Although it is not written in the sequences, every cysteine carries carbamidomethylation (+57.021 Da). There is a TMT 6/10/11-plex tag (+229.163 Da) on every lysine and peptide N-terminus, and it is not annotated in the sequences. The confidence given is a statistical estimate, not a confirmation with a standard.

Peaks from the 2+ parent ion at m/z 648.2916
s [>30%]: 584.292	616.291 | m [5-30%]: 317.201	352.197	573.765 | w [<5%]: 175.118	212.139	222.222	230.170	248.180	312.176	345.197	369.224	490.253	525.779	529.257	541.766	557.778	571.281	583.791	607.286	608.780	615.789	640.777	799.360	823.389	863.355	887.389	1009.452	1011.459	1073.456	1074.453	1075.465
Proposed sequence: DM[Oxidation]AGM[Oxidation]CPPR
How sure: fairly high
Modified residues: oxidation on M2 and oxidation on M5
Chemical formula: C48[13C]4H87N14[15N]O17S3
Mass error: +1.2 ppm
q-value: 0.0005
Fragment annotation:
| m/z | ion |
|---|---|
| 175.118 | y1 |
| 230.170 | cleaved tag |
| 317.201 | a1 |
| 345.197 | b1 |
| 352.197 | y3-NH3 |
| 369.224 | y3 |
| 529.257 | y4 |
| 616.291 | prec-CH4SO++ |
| 863.355 | b6-CH4SO |
| 887.389 | y8-CH4SO |

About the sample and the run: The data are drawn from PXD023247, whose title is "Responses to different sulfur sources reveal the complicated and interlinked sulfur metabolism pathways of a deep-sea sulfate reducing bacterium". Sample origin: Oceanidesulfovibrio marinus. Sample details: run type: fraction series; strain: CS1; material: cells. Protease for the digest: trypsin. The mass spectrometer used was Q Exactive Plus, with HCD as the fragmentation method.